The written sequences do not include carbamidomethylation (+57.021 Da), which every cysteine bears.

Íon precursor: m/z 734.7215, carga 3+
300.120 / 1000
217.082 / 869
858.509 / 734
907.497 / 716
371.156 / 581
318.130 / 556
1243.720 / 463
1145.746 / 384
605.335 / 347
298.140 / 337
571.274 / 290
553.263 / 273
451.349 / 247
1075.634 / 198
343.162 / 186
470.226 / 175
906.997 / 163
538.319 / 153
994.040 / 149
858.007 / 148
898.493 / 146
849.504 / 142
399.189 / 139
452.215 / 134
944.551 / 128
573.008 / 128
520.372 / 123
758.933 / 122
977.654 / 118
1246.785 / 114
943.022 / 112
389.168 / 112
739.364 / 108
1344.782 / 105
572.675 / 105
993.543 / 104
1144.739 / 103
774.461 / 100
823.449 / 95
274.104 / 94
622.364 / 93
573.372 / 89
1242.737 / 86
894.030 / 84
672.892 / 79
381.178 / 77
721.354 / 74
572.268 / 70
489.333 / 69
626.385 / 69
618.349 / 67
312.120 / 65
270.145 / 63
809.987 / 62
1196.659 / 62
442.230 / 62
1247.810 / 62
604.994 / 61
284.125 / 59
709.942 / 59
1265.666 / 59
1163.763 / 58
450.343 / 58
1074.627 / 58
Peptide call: SETAPAETATPAPVEK[+4.0251]S[+79.9663]PAK[+4.0251]K[+4.0251]
Chance of being right: 0.99
PTMs: a SILAC label on K16, phosphorylation on S17, a SILAC label on K20 and a SILAC label on K21
Elemental formula: C91H141[2H]12N24O36P
Calculated mass: 2201.1370 Da
Mass error: +2.6 ppm
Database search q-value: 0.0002
Protein: Histone H1.5 (H1-5, P16401)
Protein's organism: Homo sapiens
Residues whose order the peaks leave open: S1-E2, P5-A6, T8-A9, P11-A12, P13-K16, P18-K21
Fragment annotation: 300.12 (b(3)-H2O) | 217.08 (b(2)) | 858.51 (y(17)-H3PO4(2+)) | 907.50 (y(17)(2+)) | 371.16 (b(4)-H2O) | 318.13 (b(3)) | 1243.72 (y(11)) | 1145.75 (y(11)-H3PO4) | 298.14 (PAE internal) | 571.27 (PAETAT internal) | 451.35 (y(4)) | 1075.63 (y(9)) | 470.23 (PAETA internal) | 538.32 (y(9)(2+)) | 994.04 (y(19)(2+)+i) | 898.49 (y(17)-H2O(2+)) | 399.19 (ETAP internal) | 944.55 (y(19)-H3PO4(2+)) | 520.37 (y(5)-H3PO4) | 758.93 (y(14)(2+)) | 977.65 (y(9)-H3PO4) | 1246.79 (y(12)-H3PO4) | 943.02 (y(18)(2+)) | 389.17 (b(4)) | 1344.78 (y(12)) | 993.54 (y(19)(2+)) | 774.46 (y(15)-H3PO4(2+)) | 823.45 (y(15)(2+)) | 622.36 (y(11)(2+)) | 573.37 (y(11)-H3PO4(2+)) | 894.03 (y(18)-H3PO4(2+)) | 672.89 (y(12)(2+)) | 489.33 (y(9)-H3PO4(2+)) | 626.39 (PAPVEK[+4.0251] internal) | 618.35 (y(5)) | 270.15 (TAP internal) | 809.99 (y(16)-H3PO4(2+)) | 709.94 (y(14)-H3PO4(2+))

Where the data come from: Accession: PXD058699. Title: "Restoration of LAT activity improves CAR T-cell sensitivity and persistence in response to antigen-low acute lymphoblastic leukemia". The origin of the sample is Homo sapiens. Sample details: strain: Jurkat (CD22BBz CAR clone) co-incubated with NALM6; material: cells; time: 15 min co-incubation; extract: phosphopeptides (TiO2 and Fe-NTA enrichment); fraction: high pH fraction 11. The peptides result from digestion with trypsin. Setup: Q Exactive HF-X, HCD.